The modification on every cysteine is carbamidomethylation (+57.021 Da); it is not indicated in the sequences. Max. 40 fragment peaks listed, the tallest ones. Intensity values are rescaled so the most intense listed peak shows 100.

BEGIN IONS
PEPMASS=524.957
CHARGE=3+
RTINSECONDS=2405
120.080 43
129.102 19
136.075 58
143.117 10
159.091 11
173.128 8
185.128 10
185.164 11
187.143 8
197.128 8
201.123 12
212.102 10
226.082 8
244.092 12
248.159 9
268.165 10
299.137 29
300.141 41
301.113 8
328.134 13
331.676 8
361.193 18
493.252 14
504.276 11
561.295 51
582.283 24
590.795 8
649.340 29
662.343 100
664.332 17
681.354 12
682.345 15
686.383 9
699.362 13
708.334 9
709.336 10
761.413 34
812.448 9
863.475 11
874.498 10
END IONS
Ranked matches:
1) LGNEVSVLVTGANATK (highly likely, 90%)
Modified residues: none
Molecular formula: C67H117N19O24
Bond coverage: 6 of 15
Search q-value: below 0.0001
Species: Caenorhabditis elegans
Observed mass: 1571.849 Da
Stretches of unproven order: L1-V7, A12-A14, T15-K16
Fragment ions:
mz,ion
248.159,y2
504.276,y5
561.295,y6
662.343,y7
331.676,y7 2+
761.413,y8
874.498,y9
699.362,b7
812.448,b8
129.102,y1-H2O
582.283,b6-H2O
681.354,b7-H2O
682.345,b7-NH3
143.117,a2
173.128,internal VT-CO
201.123,internal VT
226.082,internal NE-H2O
244.092,internal NE
301.113,internal GNE

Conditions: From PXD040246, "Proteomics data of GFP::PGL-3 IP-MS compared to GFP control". The origin of the sample is Caenorhabditis elegans. Sample conditions: material: embryos; treatment: heat stress (26 °C); extract: GFP-Trap immunoprecipitation. Proteins were proteolysed with trypsin. Run on Orbitrap Exploris 480, fragmented with HCD.